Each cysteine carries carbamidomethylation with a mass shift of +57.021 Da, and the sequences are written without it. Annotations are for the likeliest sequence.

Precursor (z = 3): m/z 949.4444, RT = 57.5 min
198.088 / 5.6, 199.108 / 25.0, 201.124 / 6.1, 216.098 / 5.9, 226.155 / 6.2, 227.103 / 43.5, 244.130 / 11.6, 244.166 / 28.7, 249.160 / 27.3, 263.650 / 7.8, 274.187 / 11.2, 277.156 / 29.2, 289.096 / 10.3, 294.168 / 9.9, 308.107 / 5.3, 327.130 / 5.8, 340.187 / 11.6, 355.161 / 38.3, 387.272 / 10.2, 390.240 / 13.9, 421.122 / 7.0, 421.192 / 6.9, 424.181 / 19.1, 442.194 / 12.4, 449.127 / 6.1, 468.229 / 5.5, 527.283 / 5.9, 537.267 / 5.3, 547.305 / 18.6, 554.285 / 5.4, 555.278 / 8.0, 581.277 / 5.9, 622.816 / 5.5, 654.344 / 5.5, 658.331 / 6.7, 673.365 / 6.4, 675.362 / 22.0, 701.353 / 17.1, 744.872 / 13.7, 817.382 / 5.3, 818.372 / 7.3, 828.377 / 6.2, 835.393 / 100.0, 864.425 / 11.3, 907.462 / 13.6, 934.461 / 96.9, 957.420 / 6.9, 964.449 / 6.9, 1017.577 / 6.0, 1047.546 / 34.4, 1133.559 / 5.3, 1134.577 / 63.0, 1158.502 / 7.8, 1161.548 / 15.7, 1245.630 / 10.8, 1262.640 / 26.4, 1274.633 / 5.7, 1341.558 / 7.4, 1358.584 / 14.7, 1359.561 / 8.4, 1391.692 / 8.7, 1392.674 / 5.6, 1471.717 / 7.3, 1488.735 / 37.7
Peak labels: 198.088 (internal-QS-H2O) | 199.108 (internal-EP-CO) | 201.124 (internal-SL) | 216.098 (internal-QS) | 227.103 (internal-EP) | 249.160 (a2) | 274.187 (y2) | 277.156 (b2) | 289.096 (internal-CQ) | 308.107 (internal-FC) | 355.161 (internal-PEQ) | 387.272 (y3) | 390.240 (b3) | 421.122 (internal-CME) | 421.192 (internal-LFC) | 442.194 (internal-PEQS) | 449.127 (internal-CQC) | 547.305 (y4) | 555.278 (internal-PEQSL) | 622.816 (y10-H2O^2) | 654.344 (internal-PEQSLV) | 658.331 (y5-NH3) | 675.362 (y5) | 744.872 (y12^2) | 818.372 (y6-NH3) | 828.377 (b6) | 835.393 (y6) | 934.461 (y7) | 957.420 (b7) | 1047.546 (y8) | 1134.577 (y9) | 1158.502 (b9) | 1262.640 (y10) | 1341.558 (b11-NH3) | 1358.584 (b11) | 1391.692 (y11) | 1471.717 (y12-NH3) | 1488.735 (y12)
Hits:
1. YLLFCMENSAEPEQSLVCQCLVR, confident
Modifications: only the fixed ones
Elemental formula: C121H192N32O39S4
Precursor mass error: +7.2 ppm
Intensity explained: 76%
Bonds covered: 16 of 22
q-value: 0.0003
Source protein: Beta-lactoglobulin (B5B0D4)
Species: Bos taurus
Measured neutral mass: 2845.311 Da
Residues whose order the peaks leave open: Y1-L2, F4-M6, N8-S9, A10-E11, V22-R23

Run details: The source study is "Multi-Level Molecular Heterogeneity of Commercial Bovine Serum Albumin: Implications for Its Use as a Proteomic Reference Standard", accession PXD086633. Species sampled: Bos taurus. Conditions of this sample: material: commercial serum albumin preparation; commercial source: Merck-Sigma; extract: reduced, carbamidomethylated, trypsin digest. The enzyme used for digestion was trypsin. The mass spectrometer used was Q Exactive, with HCD as the fragmentation method.